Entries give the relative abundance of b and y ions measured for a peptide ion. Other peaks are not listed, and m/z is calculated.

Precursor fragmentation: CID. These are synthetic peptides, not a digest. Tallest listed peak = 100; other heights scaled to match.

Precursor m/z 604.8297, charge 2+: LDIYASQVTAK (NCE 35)
218.150 8 y2
229.118 11 b2
319.198 21 y3
342.202 24 b3
418.266 16 y4
490.774 36 y9++
505.266 22 b4
546.325 12 y5
548.288 7 y10++
576.303 30 b5
633.357 67 y6
663.335 7 b6
704.394 79 y7
791.393 10 b7
867.457 100 y8
890.462 21 b8
980.541 33 y9
991.509 16 b9
1062.547 7 b10
1095.568 4 y10

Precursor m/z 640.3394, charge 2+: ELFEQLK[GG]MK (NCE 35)
243.134 11 b2
278.153 33 y2
381.221 1 y5++
390.202 6 b3
445.742 6 y6++
501.766 22 b7++
519.245 79 b4
520.291 100 y3
567.287 2 b8++
575.818 12 y8++
633.375 49 y4
647.304 4 b5
760.388 18 b6
761.434 67 y5
890.476 52 y6
1002.525 16 b7
1037.545 40 y7
1133.566 15 b8

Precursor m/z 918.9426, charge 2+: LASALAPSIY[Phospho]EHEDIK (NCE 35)
343.198 2 b4
456.282 4 b5
527.319 10 b6
641.325 2 y5
655.787 7 y10++
691.305 6 y11++
747.847 3 y12++
770.368 2 y6
783.366 3 y13++
789.348 1 b14++
824.488 2 b9
826.882 7 y14++
845.890 2 b15++
862.401 1 y15++
1013.398 8 y7
1067.517 1 b10
1126.482 2 y8
1196.560 1 b11
1213.514 6 y9
1310.566 100 y10
1333.619 1 b12
1381.604 21 y11
1462.661 2 b13
1494.688 2 y12
1577.688 8 b14

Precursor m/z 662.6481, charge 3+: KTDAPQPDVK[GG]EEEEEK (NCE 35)
230.150 2 b2
257.137 1 b5++
276.155 17 y2
321.166 2 b6++
345.177 8 b3
369.693 4 b7++
396.667 2 y6++
405.198 9 y3
416.214 22 b4
427.206 2 b8++
476.740 3 b9++
513.267 10 b5
517.735 45 y7++
534.241 18 y4
567.270 90 y8++
597.809 24 b10++
624.783 48 y9++
641.325 100 b6
673.310 93 y10++
726.852 6 b12++
737.339 2 y11++
738.378 2 b7
785.865 74 y12++
791.373 10 b13++
792.326 81 y6
821.384 25 y13++
853.405 47 b8
855.894 24 b14++
878.897 32 y14++
920.416 39 b15++
929.421 66 y15++
952.473 30 b9
1034.464 35 y7
1133.532 11 y8
1248.559 4 y9
1345.612 25 y10

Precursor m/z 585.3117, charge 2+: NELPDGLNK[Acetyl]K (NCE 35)
244.093 17 b2
357.177 44 b3
407.227 5 y7++
431.261 3 y3
463.769 11 y8++
569.257 2 b5
601.367 3 y5
716.394 1 y6
739.362 2 b7
813.446 100 y7
926.531 18 y8
1023.511 1 b9

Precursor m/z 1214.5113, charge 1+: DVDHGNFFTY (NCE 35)
467.188 11 b4
524.210 12 b5
638.253 29 b6
748.330 2 y6
785.321 81 b7
885.389 34 y7
932.390 100 b8
1000.416 20 y8
1033.437 37 b9
1099.484 13 y9

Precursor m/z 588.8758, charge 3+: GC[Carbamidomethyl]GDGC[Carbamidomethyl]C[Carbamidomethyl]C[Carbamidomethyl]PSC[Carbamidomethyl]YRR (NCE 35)
218.059 4 b2
390.108 2 b4
419.703 2 y6++
499.718 2 y7++
579.734 4 y8++
659.749 2 y9++
688.260 19 y10++
745.773 10 y11++
774.284 100 y12++

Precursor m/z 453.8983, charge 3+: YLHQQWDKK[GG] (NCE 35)
195.129 7 y2++
252.642 1 y3++
261.156 2 y1
271.640 3 b4++
277.155 18 b2
335.669 16 b5++
345.682 10 y4++
389.251 58 y2
409.711 14 y5++
414.214 12 b3
428.709 29 b6++
473.741 6 y6++
486.222 43 b7++
504.278 78 y3
542.272 100 b4
550.270 5 b8++
598.812 37 y8++
670.331 19 b5
690.357 36 y4
818.416 1 y5
856.410 1 b6
946.474 1 y6
971.437 7 b7